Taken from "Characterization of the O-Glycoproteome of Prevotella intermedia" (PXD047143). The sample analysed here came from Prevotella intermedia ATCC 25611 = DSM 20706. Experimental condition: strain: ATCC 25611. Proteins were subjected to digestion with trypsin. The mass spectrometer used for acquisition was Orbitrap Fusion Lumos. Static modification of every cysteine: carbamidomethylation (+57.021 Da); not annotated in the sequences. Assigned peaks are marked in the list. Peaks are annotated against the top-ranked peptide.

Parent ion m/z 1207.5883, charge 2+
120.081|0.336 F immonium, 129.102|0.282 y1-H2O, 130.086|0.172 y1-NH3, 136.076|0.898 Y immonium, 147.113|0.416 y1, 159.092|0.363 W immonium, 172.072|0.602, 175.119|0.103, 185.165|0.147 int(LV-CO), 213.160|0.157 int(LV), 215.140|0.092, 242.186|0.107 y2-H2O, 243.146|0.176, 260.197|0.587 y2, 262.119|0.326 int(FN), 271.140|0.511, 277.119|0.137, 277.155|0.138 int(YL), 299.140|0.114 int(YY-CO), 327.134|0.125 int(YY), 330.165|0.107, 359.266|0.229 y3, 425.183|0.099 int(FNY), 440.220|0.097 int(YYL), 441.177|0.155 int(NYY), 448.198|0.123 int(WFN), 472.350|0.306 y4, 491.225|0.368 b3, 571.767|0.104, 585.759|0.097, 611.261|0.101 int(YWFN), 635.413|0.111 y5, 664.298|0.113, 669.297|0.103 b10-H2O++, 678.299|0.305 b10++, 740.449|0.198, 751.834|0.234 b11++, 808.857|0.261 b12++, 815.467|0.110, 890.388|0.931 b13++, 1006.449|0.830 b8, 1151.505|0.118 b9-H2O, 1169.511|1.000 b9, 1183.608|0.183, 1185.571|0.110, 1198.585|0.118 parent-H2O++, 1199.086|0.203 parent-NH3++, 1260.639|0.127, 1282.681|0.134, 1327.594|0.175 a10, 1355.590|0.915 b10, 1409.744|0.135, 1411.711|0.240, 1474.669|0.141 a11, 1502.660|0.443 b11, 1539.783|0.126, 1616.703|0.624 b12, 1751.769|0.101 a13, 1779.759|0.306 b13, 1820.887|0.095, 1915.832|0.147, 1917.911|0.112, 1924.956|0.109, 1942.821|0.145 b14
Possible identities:
1) [+42.0106]-EYRPTTTDYWFNYYLVLK	about even, 55%
2) something else	about even, 45%